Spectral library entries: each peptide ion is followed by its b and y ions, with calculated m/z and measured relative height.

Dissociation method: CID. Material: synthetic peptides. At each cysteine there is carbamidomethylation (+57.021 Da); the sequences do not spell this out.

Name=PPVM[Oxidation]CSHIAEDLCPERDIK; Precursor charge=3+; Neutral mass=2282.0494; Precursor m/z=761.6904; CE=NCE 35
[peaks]
260.1969 (8) = y_2
266.1661 (1) = y_4++
294.1812 (1) = b_3
375.2238 (1) = y_3
379.2138 (1) = y_6++
413.1727 (6) = b_7++
441.2166 (3) = b_4
459.2291 (2) = y_7++
469.7148 (4) = b_8++
505.2333 (4) = b_9++
515.7711 (6) = y_8++
531.3250 (4) = y_4
569.7546 (3) = b_10++
573.2846 (3) = y_9++
601.2473 (1) = b_5
627.2681 (23) = b_11++
637.8059 (2) = y_10++
660.3675 (2) = y_5
673.3245 (4) = y_11++
683.8101 (5) = b_12++
688.2793 (4) = b_6
729.8665 (29) = y_12++
757.4203 (2) = y_6
763.8254 (1) = b_13++
798.3959 (1) = y_13++
812.3518 (1) = b_14++
825.3382 (5) = b_7
841.9120 (2) = y_14++
876.8731 (3) = b_15++
917.4509 (8) = y_7
921.9273 (2) = y_15++
938.4222 (4) = b_8
954.9237 (3) = b_16++
1009.4594 (4) = b_9
1012.4371 (100) = b_17++
1030.5350 (3) = y_8
1044.9792 (1) = y_17++
1068.9792 (22) = b_18++
1093.5056 (1) = y_18++
1138.5020 (2) = b_10
1145.5619 (2) = y_9
1253.5289 (5) = b_11
1274.6045 (1) = y_10
1345.6416 (3) = y_11
1366.6130 (2) = b_12
1458.7257 (1) = y_12
1526.6437 (1) = b_13

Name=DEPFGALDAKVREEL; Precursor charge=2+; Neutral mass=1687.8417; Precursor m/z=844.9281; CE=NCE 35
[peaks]
245.0768 (1) = b_2
261.1445 (1) = y_2
342.1296 (1) = b_3
390.1871 (1) = y_3
422.7480 (1) = y_7++
480.2614 (1) = y_8++
489.1980 (1) = b_4
522.7535 (1) = b_10++
536.8035 (1) = y_9++
546.2195 (11) = b_5
546.2882 (11) = y_4
572.2877 (1) = b_11++
572.3220 (1) = y_10++
617.2566 (3) = b_6
645.3566 (9) = y_5
650.3383 (2) = b_12++
674.3670 (3) = y_12++
714.8595 (6) = b_13++
722.8934 (100) = y_13++
730.3406 (3) = b_7
773.4516 (7) = y_6
779.3808 (8) = b_14++
787.4147 (22) = y_14++
844.4887 (2) = y_7
845.3676 (1) = b_8
916.4047 (3) = b_9
959.5156 (17) = y_8
1044.4996 (1) = b_10
1072.5997 (16) = y_9
1143.5681 (10) = b_11
1143.6368 (10) = y_10
1200.6583 (11) = y_11
1299.6692 (1) = b_12
1347.7267 (3) = y_12
1428.7118 (1) = b_13
1444.7794 (2) = y_13
1557.7544 (1) = b_14
1573.8220 (1) = y_14

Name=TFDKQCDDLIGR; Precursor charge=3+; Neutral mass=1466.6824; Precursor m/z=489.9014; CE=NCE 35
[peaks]
173.1159 (1) = y_3++
175.1190 (1) = y_1
229.6579 (1) = y_4++
232.1404 (4) = y_2
246.6263 (1) = b_4++
249.1234 (10) = b_2
287.1714 (1) = y_5++
310.6556 (1) = b_5++
344.6848 (1) = y_6++
345.2245 (12) = y_3
364.1503 (1) = b_3
390.6709 (1) = b_6++
424.7002 (1) = y_7++
448.1844 (4) = b_7++
458.3085 (5) = y_4
488.7295 (1) = y_8++
492.2453 (1) = b_4
505.6978 (3) = b_8++
552.7770 (6) = y_9++
562.2399 (3) = b_9++
573.3355 (5) = y_5
610.2904 (100) = y_10++
618.7819 (2) = b_10++
620.3038 (1) = b_5
647.2926 (2) = b_11++
683.8246 (8) = y_11++
688.3624 (2) = y_6
780.3345 (1) = b_6
848.3931 (1) = y_7
895.3615 (1) = b_7
976.4517 (1) = y_8
1010.3884 (1) = b_8
1123.4724 (1) = b_9
1236.5565 (1) = b_10

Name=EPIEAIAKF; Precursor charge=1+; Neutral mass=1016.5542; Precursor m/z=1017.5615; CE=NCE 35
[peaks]
294.1812 (4) = y_2
340.1867 (15) = b_3
365.2183 (10) = y_3
469.2293 (4) = b_4
478.3024 (9) = y_4
540.2664 (39) = b_5
549.3395 (19) = y_5
653.3505 (81) = b_6
678.3821 (15) = y_6
724.3876 (100) = b_7
791.4662 (10) = y_7
852.4825 (59) = b_8
888.5189 (50) = y_8

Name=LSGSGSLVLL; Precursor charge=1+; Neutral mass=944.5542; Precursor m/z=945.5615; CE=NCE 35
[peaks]
344.2544 (2) = y_3
402.1983 (3) = b_5
489.2303 (4) = b_6
544.3705 (1) = y_5
601.3920 (1) = y_6
602.3144 (21) = b_7
688.4240 (5) = y_7
701.3828 (78) = b_8
745.4454 (15) = y_8
814.4669 (100) = b_9
832.4775 (7) = y_9

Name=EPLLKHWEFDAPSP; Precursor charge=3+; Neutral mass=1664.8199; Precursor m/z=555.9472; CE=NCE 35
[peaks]
203.1026 (1) = y_2
227.1026 (1) = b_2
300.1554 (1) = y_3
340.1867 (1) = b_3
371.1925 (1) = y_4
452.7556 (1) = b_7++
453.2708 (1) = b_4
486.2195 (1) = y_5
517.2769 (1) = b_8++
543.2380 (1) = y_9++
581.3657 (1) = b_5
590.8111 (1) = b_9++
607.2855 (1) = y_10++
633.2878 (1) = y_6
648.3246 (1) = b_10++
683.8431 (7) = b_11++
718.4246 (1) = b_6
720.3695 (1) = y_12++
732.3695 (5) = b_12++
762.3304 (1) = y_7
768.8959 (1) = y_13++
775.8856 (100) = b_13++
904.5040 (1) = b_7
948.4098 (1) = y_8
1033.5465 (1) = b_8
1213.5636 (1) = y_10
1295.6418 (1) = b_10

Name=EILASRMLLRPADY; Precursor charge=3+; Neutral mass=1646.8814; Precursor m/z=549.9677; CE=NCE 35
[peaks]
182.0812 (14) = y_1
243.1339 (5) = b_2
297.1081 (9) = y_2
311.1532 (1) = y_5++
335.6978 (1) = b_6++
356.2180 (1) = b_3
368.1452 (11) = y_3
401.2180 (2) = b_7++
424.2372 (3) = y_7++
427.2551 (1) = b_4
457.7600 (4) = b_8++
465.1980 (37) = y_4
489.7575 (2) = y_8++
514.2871 (3) = b_5
514.3021 (3) = b_9++
567.8080 (17) = y_9++
592.3526 (11) = b_10++
611.3240 (72) = y_10++
621.2991 (21) = y_5
640.8790 (1) = b_11++
646.8427 (70) = y_11++
670.3882 (1) = b_6
676.3976 (3) = b_12++
703.3846 (47) = y_12++
734.3832 (100) = y_6
759.9267 (1) = y_13++
801.4287 (1) = b_7
847.4672 (9) = y_7
914.5128 (1) = b_8
978.5077 (2) = y_8
1027.5969 (1) = b_9

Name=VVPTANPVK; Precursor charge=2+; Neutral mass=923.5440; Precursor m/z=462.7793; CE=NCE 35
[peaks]
246.1812 (1) = y_2
264.6606 (1) = y_5++
315.1845 (1) = y_6++
397.2445 (1) = b_4
413.2451 (1) = y_8++
468.2816 (1) = b_5
528.3140 (1) = y_5
582.3246 (1) = b_6
629.3617 (2) = y_6
679.3774 (1) = b_7
726.4145 (100) = y_7
778.4457 (1) = b_8
825.4828 (1) = y_8

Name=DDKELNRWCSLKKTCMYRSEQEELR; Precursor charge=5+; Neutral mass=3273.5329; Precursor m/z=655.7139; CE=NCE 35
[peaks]
209.1264 (2) = y_3++
231.0612 (1) = b_2
288.2030 (46) = y_2
291.1471 (1) = b_7+++
301.1450 (1) = b_5++
349.5124 (1) = y_8+++
353.1736 (1) = b_8+++
358.1665 (1) = b_6++
359.1561 (3) = b_3
402.1983 (1) = y_6++
406.5171 (1) = b_9+++
417.2456 (6) = y_3
435.5278 (1) = b_10+++
436.2170 (4) = b_7++
447.5470 (1) = y_10+++
473.2225 (2) = b_11+++
488.1987 (11) = b_4
515.9208 (4) = b_12+++
529.2567 (3) = b_8++
534.5731 (5) = y_12+++
546.2882 (10) = y_4
577.2714 (26) = y_13+++
592.3017 (7) = b_14+++
601.2828 (6) = b_5
605.2966 (11) = y_9++
609.2720 (2) = b_9++
619.9697 (13) = y_14+++
645.6452 (11) = b_15+++
657.6644 (1) = y_15+++
670.8168 (28) = y_10++
674.3468 (10) = y_5
686.6750 (14) = y_16+++
689.3254 (6) = b_16+++
709.3301 (10) = b_11++
715.3257 (32) = b_6
740.0186 (30) = y_17+++
743.6798 (24) = b_17+++
750.8322 (23) = y_11++
773.3776 (17) = b_12++
795.7136 (7) = b_18+++
801.3560 (100) = y_12++
803.3893 (13) = y_6
824.7242 (3) = b_19+++
837.4250 (7) = b_13++
854.0787 (5) = y_19+++
865.4034 (37) = y_13++
867.7384 (8) = b_20+++
871.4268 (13) = b_7
890.4214 (7) = y_7
910.4246 (5) = b_21+++
929.4509 (13) = y_14++
929.7878 (13) = y_21+++
953.4388 (13) = b_22+++
967.9642 (2) = b_15++
972.8019 (3) = y_22+++
985.9930 (1) = y_15++
1015.5003 (1) = y_23+++
1029.5090 (3) = y_16++
1033.4845 (1) = b_16++
1046.5225 (1) = y_8
1057.5061 (1) = b_8
1109.5243 (1) = y_17++
1202.5640 (1) = y_18++
1209.5858 (1) = y_9
1217.5367 (1) = b_9
1236.5826 (1) = b_19++
1280.6145 (1) = y_19++
1301.1040 (1) = b_20++
1304.5688 (1) = b_10
1340.6263 (1) = y_10
1417.6528 (1) = b_11
1429.6545 (1) = b_22++
1458.6993 (1) = y_22++
1500.6570 (1) = y_11
1545.7478 (1) = b_12
1774.8905 (1) = b_14